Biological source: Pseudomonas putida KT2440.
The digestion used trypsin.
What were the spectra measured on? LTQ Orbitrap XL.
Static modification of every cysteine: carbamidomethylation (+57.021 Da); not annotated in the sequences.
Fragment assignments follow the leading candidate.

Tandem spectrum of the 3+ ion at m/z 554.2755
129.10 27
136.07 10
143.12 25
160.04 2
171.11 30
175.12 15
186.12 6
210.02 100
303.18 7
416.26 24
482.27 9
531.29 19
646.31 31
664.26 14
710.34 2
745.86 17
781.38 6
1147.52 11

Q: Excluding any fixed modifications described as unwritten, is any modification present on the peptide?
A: Modifications to report: none.

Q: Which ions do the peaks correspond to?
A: y1 +R 175.12 | y3 +GA 303.18 | y4 +L 416.26 | y5 +D 531.29 | y6 +D 646.31 | y11 1147.52 | y14^2 +SGK 710.34 | y15^2 +A 745.86 | y16^2 +A 781.38 | b2 +VA 171.11 | a2 143.12 | int(GK) 186.12

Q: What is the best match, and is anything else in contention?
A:
  VAASGKDSDALDDLGAR 0.99

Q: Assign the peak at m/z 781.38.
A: m/z 781.38 = y16^2; the last 16 residues (AASGKDSDALDDLGAR), charge 2+.

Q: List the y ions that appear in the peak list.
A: y1, y3, y4, y5, y6, y11, y14, y15 and y16.

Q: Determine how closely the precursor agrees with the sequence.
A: Computed m/z 554.2761, giving -1.0 ppm error.

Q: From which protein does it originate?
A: Short-chain dehydrogenase (PP_0738, Q88PW0), residues 31 to 47.